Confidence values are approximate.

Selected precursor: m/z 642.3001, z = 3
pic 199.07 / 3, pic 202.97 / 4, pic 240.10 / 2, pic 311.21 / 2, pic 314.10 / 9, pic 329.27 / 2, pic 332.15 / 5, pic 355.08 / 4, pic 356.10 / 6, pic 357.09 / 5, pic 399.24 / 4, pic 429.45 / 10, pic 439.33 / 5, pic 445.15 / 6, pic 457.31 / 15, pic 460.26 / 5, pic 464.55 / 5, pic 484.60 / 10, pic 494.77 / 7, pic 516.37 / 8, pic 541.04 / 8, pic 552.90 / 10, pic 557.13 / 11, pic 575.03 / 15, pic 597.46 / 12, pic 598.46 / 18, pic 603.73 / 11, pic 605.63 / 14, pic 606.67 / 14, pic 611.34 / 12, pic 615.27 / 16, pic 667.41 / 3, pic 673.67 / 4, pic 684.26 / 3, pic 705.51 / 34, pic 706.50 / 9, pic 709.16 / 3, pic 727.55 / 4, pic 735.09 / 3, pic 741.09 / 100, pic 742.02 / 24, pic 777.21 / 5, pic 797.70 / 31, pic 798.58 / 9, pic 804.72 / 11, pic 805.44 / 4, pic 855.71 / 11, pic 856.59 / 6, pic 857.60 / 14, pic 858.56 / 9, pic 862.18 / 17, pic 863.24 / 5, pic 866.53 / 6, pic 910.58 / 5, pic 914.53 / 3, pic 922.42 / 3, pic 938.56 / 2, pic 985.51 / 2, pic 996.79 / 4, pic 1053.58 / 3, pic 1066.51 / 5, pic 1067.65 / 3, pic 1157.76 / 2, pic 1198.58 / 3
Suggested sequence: DSEIAM(ox)GGYQPYHLATR, confident, 99%
Modifications: oxidation on M6
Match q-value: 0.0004
Residues the ladder does not order: D1-S2, M6-G7, P11-Y12, L14-R17
Assigned peaks:
741.09,y13 2+
705.51,y12 2+
797.70,y14 2+
862.18,y15 2+
575.03,y9 2+ or y15 3+
857.60,y7
597.46,y5
603.73,y10 2+
429.45,y7 2+
314.10,b3-H2O
858.56,y7 iso1
516.37,b5
445.15,b4
460.26,y4
332.15,b3
777.21,b8
202.97,b2
922.42,b9-H2O
985.51,y8

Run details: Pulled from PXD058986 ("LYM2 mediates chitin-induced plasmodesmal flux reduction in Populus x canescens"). The specimen is from Populus tremula x Populus alba. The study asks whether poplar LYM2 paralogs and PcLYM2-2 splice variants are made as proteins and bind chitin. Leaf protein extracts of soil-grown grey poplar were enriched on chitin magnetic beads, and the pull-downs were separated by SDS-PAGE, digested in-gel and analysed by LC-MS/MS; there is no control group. Sample conditions: strain: INRA 717-1B4; material: leaf; extract: chitin bead affinity pull-down, SDS-PAGE gel slice in-gel tryptic digest. Proteolysis was carried out with trypsin. Recorded on LTQ Orbitrap Velos. The fragment scans are low resolution (about ±0.5 m/z).